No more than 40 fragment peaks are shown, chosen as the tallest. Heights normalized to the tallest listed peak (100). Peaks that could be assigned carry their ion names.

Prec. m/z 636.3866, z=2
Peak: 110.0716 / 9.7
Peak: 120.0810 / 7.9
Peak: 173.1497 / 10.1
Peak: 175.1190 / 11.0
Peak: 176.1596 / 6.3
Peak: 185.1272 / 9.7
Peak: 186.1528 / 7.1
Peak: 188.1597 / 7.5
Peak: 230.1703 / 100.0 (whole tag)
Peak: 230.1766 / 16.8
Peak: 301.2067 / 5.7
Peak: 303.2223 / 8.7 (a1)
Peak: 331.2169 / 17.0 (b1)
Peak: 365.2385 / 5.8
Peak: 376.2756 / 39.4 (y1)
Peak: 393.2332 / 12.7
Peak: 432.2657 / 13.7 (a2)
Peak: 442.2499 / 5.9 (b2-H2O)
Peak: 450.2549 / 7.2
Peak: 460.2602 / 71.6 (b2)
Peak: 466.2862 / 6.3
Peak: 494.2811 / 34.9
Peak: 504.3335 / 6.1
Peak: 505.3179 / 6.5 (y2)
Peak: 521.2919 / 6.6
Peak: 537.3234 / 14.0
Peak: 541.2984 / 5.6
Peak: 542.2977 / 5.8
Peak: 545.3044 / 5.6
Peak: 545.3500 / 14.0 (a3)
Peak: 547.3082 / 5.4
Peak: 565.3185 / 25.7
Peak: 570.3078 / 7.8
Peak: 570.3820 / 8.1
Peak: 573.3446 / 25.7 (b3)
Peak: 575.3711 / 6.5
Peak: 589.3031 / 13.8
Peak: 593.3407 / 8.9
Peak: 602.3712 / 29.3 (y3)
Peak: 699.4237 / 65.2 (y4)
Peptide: (+229.16)-TELPPEK(+229.16) - 0.99
Mods: a TMT 6/10/11-plex tag on the N-terminus and a TMT 6/10/11-plex tag on K7
Elemental formula: C52[13C]8H100N10[15N]2O17
Precursor mass error: +3.8 ppm
Matched intensity: 59%
Backbone bonds with an ion: 6 of 6
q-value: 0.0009
Protein: Echinoderm microtubule-associated protein-like 4 (EML4, Q9HC35)
Location: 252-258
Organism: Homo sapiens
Precursor neutral mass: 1270.759 Da
Residues the ladder does not order: none

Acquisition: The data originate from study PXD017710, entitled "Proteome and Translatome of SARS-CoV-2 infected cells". Origin (species): Homo sapiens. enzyme=trypsin. Instrument used: Q Exactive HF. Fragmentation used: HCD.